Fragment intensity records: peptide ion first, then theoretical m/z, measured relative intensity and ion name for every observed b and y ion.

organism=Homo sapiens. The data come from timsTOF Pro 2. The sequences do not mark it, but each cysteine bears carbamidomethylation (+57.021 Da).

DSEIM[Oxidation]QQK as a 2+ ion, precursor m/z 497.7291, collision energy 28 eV
```
203.0663 : 17 = b(2)
275.1714 : 9 = y(2)
332.1088 : 45 = b(3)
403.2299 : 22 = y(3)
445.1929 : 20 = b(4)
550.2654 : 100 = y(4)
592.2283 : 14 = b(5)
663.3494 : 77 = y(5)
720.2869 : 22 = b(6)
792.3920 : 42 = y(6)
879.4241 : 10 = y(7)
```

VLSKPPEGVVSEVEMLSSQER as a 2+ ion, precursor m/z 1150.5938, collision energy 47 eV
```
428.2867 : 29 = b(4)
525.3395 : 74 = b(5)
751.4349 : 100 = b(7)
1078.5198 : 29 = y(9)
1294.5944 : 29 = y(11)
```

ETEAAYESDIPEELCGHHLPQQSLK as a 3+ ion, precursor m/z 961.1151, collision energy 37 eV
```
360.1401 : 19 = b(3)
431.1772 : 40 = b(4)
502.2144 : 72 = b(5)
665.2777 : 22 = b(6)
700.3988 : 22 = y(6)
794.3203 : 83 = b(7)
886.9410 : 19 = y(15)^2
1044.5126 : 91 = y(18)^2
1109.0338 : 97 = y(19)^2
1190.5656 : 100 = y(20)^2
```

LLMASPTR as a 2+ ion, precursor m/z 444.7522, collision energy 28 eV
```
227.1754 : 9 = b(2)
373.2194 : 15 = y(3)
460.2514 : 31 = y(4)
531.2885 : 45 = y(5)
662.3290 : 100 = y(6)
775.4131 : 18 = y(7)
```

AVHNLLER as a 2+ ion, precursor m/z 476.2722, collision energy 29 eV
```
417.2456 : 64 = y(3)
422.2146 : 14 = b(4)
530.3297 : 100 = y(4)
644.3726 : 79 = y(5)
781.4315 : 51 = y(6)
```

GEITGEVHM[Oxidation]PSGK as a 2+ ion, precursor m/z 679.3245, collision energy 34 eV
```
388.2191 : 87 = y(4)
401.2031 : 43 = b(4)
587.2672 : 73 = b(6)
823.3945 : 100 = b(8)
957.4459 : 33 = y(9)
```

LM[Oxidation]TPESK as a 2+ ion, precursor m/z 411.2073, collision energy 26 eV
```
261.1267 : 100 = b(2)
363.1874 : 16 = y(3)
460.2402 : 52 = y(4)
561.2878 : 69 = y(5)
708.3232 : 39 = y(6)
```

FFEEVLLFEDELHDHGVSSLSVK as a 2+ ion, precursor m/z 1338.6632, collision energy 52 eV
```
533.3293 : 57 = y(5)
553.2293 : 65 = b(4)
620.3614 : 100 = y(6)
765.3818 : 52 = b(6)
776.4512 : 52 = y(8)
878.4658 : 54 = b(7)
```